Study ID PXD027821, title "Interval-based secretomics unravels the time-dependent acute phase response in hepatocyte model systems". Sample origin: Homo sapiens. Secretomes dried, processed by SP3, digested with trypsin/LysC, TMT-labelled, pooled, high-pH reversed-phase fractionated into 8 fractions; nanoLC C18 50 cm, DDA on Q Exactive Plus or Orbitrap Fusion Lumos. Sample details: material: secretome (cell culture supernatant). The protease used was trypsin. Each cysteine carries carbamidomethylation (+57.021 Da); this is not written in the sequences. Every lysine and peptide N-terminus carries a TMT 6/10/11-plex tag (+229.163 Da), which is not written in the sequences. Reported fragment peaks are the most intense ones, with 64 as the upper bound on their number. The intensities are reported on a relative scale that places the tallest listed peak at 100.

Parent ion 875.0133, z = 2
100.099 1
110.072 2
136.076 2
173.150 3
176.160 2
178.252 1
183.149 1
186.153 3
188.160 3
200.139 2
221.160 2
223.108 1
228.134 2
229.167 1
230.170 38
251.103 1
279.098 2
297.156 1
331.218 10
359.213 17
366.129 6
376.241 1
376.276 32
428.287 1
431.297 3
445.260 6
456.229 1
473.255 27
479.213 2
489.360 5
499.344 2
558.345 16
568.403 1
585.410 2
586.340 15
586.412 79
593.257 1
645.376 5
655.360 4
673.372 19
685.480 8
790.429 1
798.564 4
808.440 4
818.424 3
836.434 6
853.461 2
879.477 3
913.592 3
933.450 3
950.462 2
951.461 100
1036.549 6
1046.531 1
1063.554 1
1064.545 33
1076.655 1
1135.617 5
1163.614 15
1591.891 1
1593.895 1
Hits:
1) ENLSYDLVPLK | 99%
Modifications: only the fixed ones | Elemental formula: C75[13C]8H135N15[15N]2O23 | Monoisotopic mass: 1748.0126 Da | Precursor mass error: -0.3 ppm | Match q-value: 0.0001 | Source protein: Heat shock protein 105 kDa (HSPH1, Q92598) | Protein positions: 85-95 | Neutral mass: 1748.012 Da
Annotated peaks: 951.461: b6, 586.412: y3, 230.170: whole tag, 1064.545: b7, 376.276: y1, 473.255: b2, 673.372: b4, 359.213: b1, 558.345: a3, 1163.614: b8, 586.340: b3, 331.218: a1, 685.480: y4, 836.434: b5, 445.260: a2, 366.129: int. SYD, 1036.549: a7, 489.360: y2, 645.376: a4, 1135.617: a8, 798.564: y5, 655.360: b4-H2O, 808.440: a5, 933.450: b6-H2O, 913.592: y6, 818.424: b5-H2O, 479.213: int. LSYD, 228.134: int. NL, 136.076: imm. Y, 279.098: int. YD, 200.139: int. NL-CO, 568.403: y3-H2O, 1076.655: y7, 223.108: int. SY-CO, 251.103: int. SY, 1046.531: b7-H2O, 456.229: b2-NH3